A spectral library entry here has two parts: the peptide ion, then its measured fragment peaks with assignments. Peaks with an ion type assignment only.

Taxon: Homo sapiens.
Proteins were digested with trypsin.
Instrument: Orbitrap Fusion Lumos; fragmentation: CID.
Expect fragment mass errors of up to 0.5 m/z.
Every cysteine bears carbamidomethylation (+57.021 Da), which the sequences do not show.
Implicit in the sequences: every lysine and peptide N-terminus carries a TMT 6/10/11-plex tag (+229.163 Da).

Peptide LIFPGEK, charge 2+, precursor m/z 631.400
- 315.3 : 13 a(1)
- 343.3 : 39 b(1)
- 376.3 : 19 y(1)
- 377.1 : 1 y(1) isotope
- 428.4 : 10 a(2)
- 456.3 : 58 b(2)
- 457.2 : 1 b(2) isotope
- 505.4 : 4 y(2)
- 562.4 : 7 y(3)
- 575.5 : 8 a(3)
- 603.5 : 71 b(3)
- 604.5 : 3 b(3) isotope
- 622.4 : 6 p-H2O²⁺
- 659.4 : 100 y(4)
- 700.5 : 2 b(4)
- 757.5 : 2 b(5)
- 788.4 : 2 y(5)-H2O
- 806.5 : 69 y(5)
- 807.6 : 3 y(5) isotope
- 886.6 : 14 b(6)
- 919.6 : 44 y(6)
- 920.5 : 3 y(6) isotope
Assignment confidence: confident

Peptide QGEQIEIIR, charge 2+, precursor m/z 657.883
- 271.2 : 7 y(2)-NH3
- 288.2 : 3 y(2)
- 330.2 : 10 a(1)
- 358.2 : 23 b(1)
- 384.4 : 5 y(3)-NH3
- 401.3 : 39 y(3)
- 415.3 : 7 b(2)
- 513.3 : 2 y(4)-NH3
- 516.4 : 5 a(3)
- 530.4 : 7 y(4)
- 544.4 : 37 b(3)
- 643.5 : 8 y(5)
- 649.3 : 43 p-H2O²⁺
- 672.4 : 36 b(4)
- 753.6 : 6 y(6)-H2O
- 757.5 : 4 a(5)
- 771.5 : 31 y(6)
- 785.5 : 26 b(5)
- 886.6 : 8 a(6)
- 897.6 : 3 b(6)-NH3
- 900.5 : 8 y(7)
- 914.5 : 100 b(6)
- 915.6 : 3 b(6) isotope
- 939.6 : 2 y(8)-H2O
- 957.6 : 68 y(8)
- 999.6 : 2 a(7)
- 1010.6 : 2 b(7)-NH3
- 1027.7 : 58 b(7)
- 1140.7 : 48 b(8)
- 1141.8 : 3 b(8) isotope
Assignment confidence: confident

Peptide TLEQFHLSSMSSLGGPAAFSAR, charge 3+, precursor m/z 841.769
- 480.2 : 18 y(4)
- 493.5 : 66 b(6)²⁺
- 550.1 : 62 b(7)²⁺
- 593.6 : 52 b(8)²⁺
- 637.2 : 40 b(9)²⁺
- 701.5 : 24 b(4)
- 702.7 : 38 b(10)²⁺
- 719.4 : 49 y(7)
- 720.4 : 23 y(7) isotope
- 736.9 : 28 b(11)-H2O²⁺
- 746.2 : 59 b(11)²⁺
- 776.5 : 75 y(8)
- 777.5 : 35 y(8) isotope
- 789.4 : 28 b(12)²⁺
- 833.4 : 100 y(9)
- 834.4 : 49 y(9) isotope
- 848.5 : 30 b(5)
- 849.5 : 19 b(5) isotope
- 865.7 : 25 b(14)-H2O²⁺
- 874.9 : 95 b(14)²⁺
- 946.6 : 36 y(10)
- 947.6 : 17 y(10) isotope
- 957.6 : 15 a(6)
- 987.5 : 15 b(17)²⁺
- 1033.5 : 34 y(11)
- 1034.6 : 28 y(11) isotope
- 1120.5 : 45 y(12)
- 1121.6 : 41 y(12) isotope
- 1251.6 : 15 y(13)
- 1252.7 : 14 y(13) isotope
- 1425.7 : 25 y(15)
Assignment confidence: confident